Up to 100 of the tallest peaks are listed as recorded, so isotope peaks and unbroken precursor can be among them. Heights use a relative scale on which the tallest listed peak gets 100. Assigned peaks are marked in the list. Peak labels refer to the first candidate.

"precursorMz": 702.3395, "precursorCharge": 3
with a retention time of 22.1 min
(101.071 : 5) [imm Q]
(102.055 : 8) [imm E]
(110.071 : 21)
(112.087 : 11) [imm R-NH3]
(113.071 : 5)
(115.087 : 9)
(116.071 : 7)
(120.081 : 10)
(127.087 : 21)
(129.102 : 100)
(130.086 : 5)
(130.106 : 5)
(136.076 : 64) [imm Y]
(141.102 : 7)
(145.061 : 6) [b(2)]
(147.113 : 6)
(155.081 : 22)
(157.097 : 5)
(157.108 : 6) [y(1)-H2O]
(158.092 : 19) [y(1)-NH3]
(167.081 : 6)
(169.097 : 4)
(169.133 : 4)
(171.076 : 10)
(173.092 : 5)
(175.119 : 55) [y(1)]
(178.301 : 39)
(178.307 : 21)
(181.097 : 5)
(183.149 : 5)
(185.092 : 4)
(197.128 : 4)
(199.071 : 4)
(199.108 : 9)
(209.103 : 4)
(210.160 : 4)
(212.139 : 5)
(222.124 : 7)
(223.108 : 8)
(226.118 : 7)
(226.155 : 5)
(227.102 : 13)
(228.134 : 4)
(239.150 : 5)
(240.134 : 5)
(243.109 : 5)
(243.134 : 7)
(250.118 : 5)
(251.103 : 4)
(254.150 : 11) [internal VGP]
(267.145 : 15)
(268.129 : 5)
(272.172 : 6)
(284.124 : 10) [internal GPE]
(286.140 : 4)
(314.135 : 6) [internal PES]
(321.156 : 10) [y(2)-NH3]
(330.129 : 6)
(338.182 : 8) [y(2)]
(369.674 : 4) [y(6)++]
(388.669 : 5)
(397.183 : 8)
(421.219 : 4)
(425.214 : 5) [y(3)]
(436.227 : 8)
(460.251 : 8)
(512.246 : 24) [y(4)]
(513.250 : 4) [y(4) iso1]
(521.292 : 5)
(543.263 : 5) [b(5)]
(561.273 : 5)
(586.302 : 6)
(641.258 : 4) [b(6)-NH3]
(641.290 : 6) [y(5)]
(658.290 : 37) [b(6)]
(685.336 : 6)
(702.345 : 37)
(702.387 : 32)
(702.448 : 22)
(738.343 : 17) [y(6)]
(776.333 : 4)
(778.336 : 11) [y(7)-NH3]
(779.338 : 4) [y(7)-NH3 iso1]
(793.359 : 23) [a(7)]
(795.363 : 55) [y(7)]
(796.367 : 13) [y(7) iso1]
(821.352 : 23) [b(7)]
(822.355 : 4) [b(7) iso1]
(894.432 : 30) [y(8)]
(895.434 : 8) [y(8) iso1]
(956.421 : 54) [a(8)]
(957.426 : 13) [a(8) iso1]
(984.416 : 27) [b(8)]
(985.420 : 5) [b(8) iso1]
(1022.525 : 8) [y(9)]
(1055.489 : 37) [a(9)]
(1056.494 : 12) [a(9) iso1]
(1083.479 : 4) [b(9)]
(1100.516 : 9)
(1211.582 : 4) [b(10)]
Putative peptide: SGNQRDYYVKVGPESSYR
Certainty: very strong, 99%
Calculated mass: 2103.9974 Da
Precursor error: -0.3 ppm
Intensity explained: 51%
Cleavages seen: 14 of 17
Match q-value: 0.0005
Residues whose order the peaks leave open: S1-G2, N3-R5

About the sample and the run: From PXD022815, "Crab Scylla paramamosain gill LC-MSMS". The analysed material came from Scylla paramamosain. Proteins were cut into peptides with trypsin. Spectra from Orbitrap Fusion Lumos, fragmentation method HCD.